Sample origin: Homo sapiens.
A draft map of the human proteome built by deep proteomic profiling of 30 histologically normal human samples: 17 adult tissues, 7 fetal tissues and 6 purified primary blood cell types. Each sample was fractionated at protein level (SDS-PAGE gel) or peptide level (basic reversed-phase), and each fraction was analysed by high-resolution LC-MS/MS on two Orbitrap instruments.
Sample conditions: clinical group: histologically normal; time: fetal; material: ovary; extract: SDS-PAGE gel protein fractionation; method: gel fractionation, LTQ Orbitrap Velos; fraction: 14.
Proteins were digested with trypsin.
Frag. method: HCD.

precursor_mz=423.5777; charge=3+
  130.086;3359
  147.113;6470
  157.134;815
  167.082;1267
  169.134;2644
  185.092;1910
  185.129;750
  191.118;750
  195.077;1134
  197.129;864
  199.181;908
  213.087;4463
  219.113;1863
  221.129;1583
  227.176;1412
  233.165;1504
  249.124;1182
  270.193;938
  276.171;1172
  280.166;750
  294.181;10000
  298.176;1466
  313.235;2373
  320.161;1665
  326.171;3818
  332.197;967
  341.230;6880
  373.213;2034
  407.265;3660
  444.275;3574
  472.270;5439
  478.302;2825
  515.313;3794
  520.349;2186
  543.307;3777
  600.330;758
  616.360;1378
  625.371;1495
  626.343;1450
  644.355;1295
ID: RLAMATFALFK
Confidence in the match: near certain, 99%
Mods: none
Molecular formula: C60H97N15O13S
Mass error: +0.1 ppm
Bond coverage: 9 of 10
From protein: Steroid 17-alpha-hydroxylase/17,20 lyase (CYP17A1, P05093)
Position in protein: 126-136
Organism: Homo sapiens
Observed mass: 1267.711 Da
Ions assigned: y1-NH3 130.09; y1 147.11; internal LA-CO 157.13; internal LA 185.13; internal FA-CO 191.12; internal FA 219.11; internal TF-CO 221.13; internal TF 249.12; b2 270.19; y2-H2O 276.17; y2 294.18; a3 313.24; internal ATF 320.16; internal FAL 332.20; b3 341.23; y3 407.27; a4 444.28; b4 472.27; y4 478.30; a5 515.31; b5 543.31; a6 616.36; y5 625.37; b6-H2O 626.34; b6 644.36